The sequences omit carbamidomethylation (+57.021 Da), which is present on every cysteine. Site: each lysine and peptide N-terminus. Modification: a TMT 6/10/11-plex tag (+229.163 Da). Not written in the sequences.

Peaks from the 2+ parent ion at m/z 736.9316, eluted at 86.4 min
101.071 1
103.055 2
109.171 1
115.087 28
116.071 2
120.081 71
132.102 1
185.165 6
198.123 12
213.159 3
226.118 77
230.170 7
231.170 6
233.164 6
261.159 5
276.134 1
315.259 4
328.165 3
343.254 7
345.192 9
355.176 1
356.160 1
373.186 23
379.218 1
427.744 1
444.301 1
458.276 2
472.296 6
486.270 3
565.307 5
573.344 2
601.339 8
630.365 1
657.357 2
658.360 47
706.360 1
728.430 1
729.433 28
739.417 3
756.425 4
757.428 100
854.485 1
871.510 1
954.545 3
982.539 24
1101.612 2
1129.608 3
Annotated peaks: 132.102 is y1 +L; 231.170 is y2 +V; 343.254 is b1 +I; 472.296 is b2 +E; 601.339 is b3 +E; 658.360 is b4 +G; 757.428 is b5 +V; 854.485 is b6 +P; 982.539 is b7 +Q; 1129.608 is b8 +F; 213.159 is y2-18; 739.417 is b5-18; 315.259 is a1; 444.301 is a2; 573.344 is a3; 630.365 is a4; 729.433 is a5; 954.545 is a7; 1101.612 is a8; 198.123 is int(PQ-28); 226.118 is int(PQ); 233.164 is int(FL-28); 261.159 is int(FL); 276.134 is int(QF); 373.186 is int(PQF); 486.270 is int(PQFL); 101.071 is imm(Q); 120.081 is imm(F); 230.170 is tag ion
Top hit: IEEGVPQFLVL
Confidence: 0.99
PTMs: only the fixed ones
Elemental formula: C67[13C]4H114N13[15N]O19
Theoretical neutral mass: 1471.8489 Da
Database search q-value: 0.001
Taxon: Homo sapiens
Precursor neutral mass: 1471.849 Da
Specificity: one end was not made by the enzyme
Order not fixed by the main ion series: none

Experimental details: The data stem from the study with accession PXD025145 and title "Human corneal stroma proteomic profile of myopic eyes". The sample was prepared from Homo sapiens. Cross-sectional case-control study comparing the corneal stroma proteome of eyes with low versus high myopia, using lenticules removed during small incision lenticule extraction surgery. Nine eyes per group were pooled into three mixtures per group, labelled with TMT and analysed together in one multiplex split into fractions; key proteins were validated by PRM. Digestion enzyme: trypsin. Recorded with HCD fragmentation (instrument: Q Exactive).